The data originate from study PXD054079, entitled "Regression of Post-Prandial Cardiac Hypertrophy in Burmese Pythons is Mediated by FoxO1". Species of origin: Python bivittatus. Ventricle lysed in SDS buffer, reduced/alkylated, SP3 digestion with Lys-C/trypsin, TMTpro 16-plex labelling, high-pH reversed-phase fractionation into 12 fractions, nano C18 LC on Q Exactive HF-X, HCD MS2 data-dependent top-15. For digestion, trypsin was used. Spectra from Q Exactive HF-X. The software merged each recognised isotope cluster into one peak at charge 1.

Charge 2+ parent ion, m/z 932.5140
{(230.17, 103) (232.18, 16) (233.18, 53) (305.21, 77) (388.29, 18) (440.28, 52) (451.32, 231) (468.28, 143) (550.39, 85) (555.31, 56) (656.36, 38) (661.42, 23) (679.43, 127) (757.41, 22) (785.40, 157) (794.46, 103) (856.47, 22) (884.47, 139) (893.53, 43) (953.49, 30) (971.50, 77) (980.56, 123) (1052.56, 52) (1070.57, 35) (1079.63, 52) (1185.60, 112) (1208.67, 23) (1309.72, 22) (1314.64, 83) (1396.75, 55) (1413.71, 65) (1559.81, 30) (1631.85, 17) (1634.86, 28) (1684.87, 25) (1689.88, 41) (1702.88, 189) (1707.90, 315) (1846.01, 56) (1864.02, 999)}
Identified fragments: 305.21: cleaved tag | 440.28: a1 | 451.32: y1 | 468.28: b1 | 550.39: y2 | 555.31: b2 | 656.36: b3 | 661.42: y3-18 | 679.43: y3 | 757.41: a4 | 785.40: b4 | 794.46: y4 | 856.47: a5 | 884.47: b5 | 893.53: y5 | 953.49: b6-18 | 971.50: b6 | 980.56: y6 | 1052.56: b7-18 | 1070.57: b7 | 1079.63: y7 | 1185.60: b8 | 1208.67: y8 | 1309.72: y9 | 1314.64: b9 | 1396.75: y10 | 1413.71: b10 | 1864.02: p
Ranking:
1. [+304.2071]-YSTEVSVDEVK[+304.2071] [99%]
Molecular formula: C70[13C]14H136N14[15N]4O28
Calculated monoisotopic mass: 1863.0123 Da
Error: +0.6 ppm
Cleavages seen: 10 of 10
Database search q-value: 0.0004
Protein: Glutamate dehydrogenase (GLUD1, A0A9F2RCE4)
Protein positions: 11-21
Order not fixed by the main ion series: none